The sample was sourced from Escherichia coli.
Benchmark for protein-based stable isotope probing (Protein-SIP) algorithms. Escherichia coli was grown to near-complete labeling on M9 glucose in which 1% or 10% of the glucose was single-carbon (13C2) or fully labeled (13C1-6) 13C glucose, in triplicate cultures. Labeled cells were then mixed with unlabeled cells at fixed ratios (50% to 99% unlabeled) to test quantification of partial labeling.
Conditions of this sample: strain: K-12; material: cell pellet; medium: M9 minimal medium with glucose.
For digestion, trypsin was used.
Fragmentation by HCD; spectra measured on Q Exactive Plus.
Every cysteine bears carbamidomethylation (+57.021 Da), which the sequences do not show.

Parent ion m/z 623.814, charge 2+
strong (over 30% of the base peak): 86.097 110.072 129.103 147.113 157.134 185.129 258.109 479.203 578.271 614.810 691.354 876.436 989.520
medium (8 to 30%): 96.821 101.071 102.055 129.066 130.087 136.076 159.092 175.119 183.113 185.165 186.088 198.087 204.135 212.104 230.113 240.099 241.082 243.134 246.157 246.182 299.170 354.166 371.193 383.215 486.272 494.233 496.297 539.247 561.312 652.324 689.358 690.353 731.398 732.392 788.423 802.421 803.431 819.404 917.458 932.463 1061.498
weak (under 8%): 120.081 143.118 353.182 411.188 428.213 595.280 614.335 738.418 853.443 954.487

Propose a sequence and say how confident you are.
QEIGQIVGCSR
ID confidence: 99%

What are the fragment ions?
Imm-L/I (86.097), a1+ (101.071), Imm-E (102.055), y1+ (175.119), int. GQ (186.088), a2+ (230.113), b2-H2O+ (240.099), b2-NH3+ (241.082), int. EI (243.134), b2+ (258.109), int. IGQ (299.170), b3-H2O+ (353.182), b3-NH3+ (354.166), b3+ (371.193), b4-NH3+ (411.188), b4+ (428.213), y4+ (479.203), b5-NH3+ (539.247), y5+ (578.271), prec-H2O++ (614.810), b6-NH3+ (652.324), y6+ (691.354), y8+ (876.436), y9+ (989.520)